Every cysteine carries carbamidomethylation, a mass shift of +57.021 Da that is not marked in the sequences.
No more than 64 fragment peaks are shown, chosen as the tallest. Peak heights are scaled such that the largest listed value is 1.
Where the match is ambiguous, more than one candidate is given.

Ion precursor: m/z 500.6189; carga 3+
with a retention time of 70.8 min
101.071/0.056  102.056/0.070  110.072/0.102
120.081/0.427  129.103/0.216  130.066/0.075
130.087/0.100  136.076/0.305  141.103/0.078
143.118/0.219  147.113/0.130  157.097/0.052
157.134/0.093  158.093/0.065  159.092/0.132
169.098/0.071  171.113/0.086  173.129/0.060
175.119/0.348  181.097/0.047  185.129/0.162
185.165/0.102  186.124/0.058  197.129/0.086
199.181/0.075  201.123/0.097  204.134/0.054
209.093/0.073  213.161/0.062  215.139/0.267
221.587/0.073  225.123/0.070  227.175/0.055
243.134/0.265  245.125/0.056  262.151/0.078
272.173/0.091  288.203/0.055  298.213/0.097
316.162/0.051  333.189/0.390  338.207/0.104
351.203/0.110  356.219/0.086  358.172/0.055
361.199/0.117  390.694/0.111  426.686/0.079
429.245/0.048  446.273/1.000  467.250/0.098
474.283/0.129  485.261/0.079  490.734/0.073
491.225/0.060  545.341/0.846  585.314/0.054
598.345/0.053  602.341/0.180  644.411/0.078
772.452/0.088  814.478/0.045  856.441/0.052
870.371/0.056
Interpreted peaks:
- 175.12: y1 +R
- 262.15: y2 +S
- 333.19: y3 +A
- 446.27: y4 +I
- 545.34: y5 +V
- 644.41: y6 +V
- 243.13: b2 +EL
- 356.22: b3 +L
- 485.26: b4 +E
- 598.35: b5 +L
- 856.44: b8 +GSN
- 158.09: y1-NH3
- 245.13: y2-NH3
- 316.16: y3-NH3
- 429.25: y4-NH3
- 225.12: b2-H2O
- 338.21: b3-H2O
- 467.25: b4-H2O
- 102.06: a1
- 215.14: a2
- 143.12: int LG-CO
- 157.13: int IA-CO
- 171.11: int LG
- 185.13: int IA
- 185.17: int VI-CO
- 199.18: int LL-CO
- 213.16: int VI
- 227.18: int LL
- 358.17: int GSNV
Ranked matches: {"ELLELGSNVVIASR": "confident, 99%"}
Mods: none; Molecular formula: C65H114N18O22; Calculated monoisotopic mass: 1498.8355 Da; Taxon: Homo sapiens; Precursor neutral mass: 1498.835 Da

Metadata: Sample from Homo sapiens. Sample conditions: material: kidney tissue; method: LC-MS/MS, Q Exactive HF. The sample was digested using trypsin. Fragmentation used: HCD.